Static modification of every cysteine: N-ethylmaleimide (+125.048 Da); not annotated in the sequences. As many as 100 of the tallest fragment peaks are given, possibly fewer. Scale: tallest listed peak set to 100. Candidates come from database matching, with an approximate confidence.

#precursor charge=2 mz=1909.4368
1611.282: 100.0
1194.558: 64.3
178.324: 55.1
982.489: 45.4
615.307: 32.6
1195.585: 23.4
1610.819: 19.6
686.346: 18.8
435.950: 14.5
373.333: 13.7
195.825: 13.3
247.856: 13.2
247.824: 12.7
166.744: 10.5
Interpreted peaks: y6+ (615.307), y7+ +A (686.346), y10+ +PAQ (982.489), y12+ +PD (1194.558)
Possible identities:
1. INAADIPPTVTWGTSPEDTVSITGTVPDPAQAPNDAAK (prob. 0.60)
2. other (prob. 0.40)

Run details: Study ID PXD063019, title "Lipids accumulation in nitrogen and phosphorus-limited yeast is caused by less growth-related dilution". Organisms in this study: Yarrowia lipolytica and Rhodotorula toruloides. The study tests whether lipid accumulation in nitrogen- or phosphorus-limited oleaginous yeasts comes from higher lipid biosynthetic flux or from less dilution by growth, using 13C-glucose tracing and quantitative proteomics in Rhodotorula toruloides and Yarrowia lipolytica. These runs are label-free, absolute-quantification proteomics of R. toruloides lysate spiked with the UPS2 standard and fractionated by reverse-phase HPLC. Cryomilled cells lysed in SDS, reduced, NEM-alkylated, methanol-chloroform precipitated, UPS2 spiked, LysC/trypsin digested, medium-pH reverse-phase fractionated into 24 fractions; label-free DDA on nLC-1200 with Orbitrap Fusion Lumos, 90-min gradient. The sample: strain: IFO0880; material: cells; method: label-free data-dependent acquisition, Orbitrap Fusion Lumos. The peptides come from proteins digested with trypsin. The fragmentation method was HCD.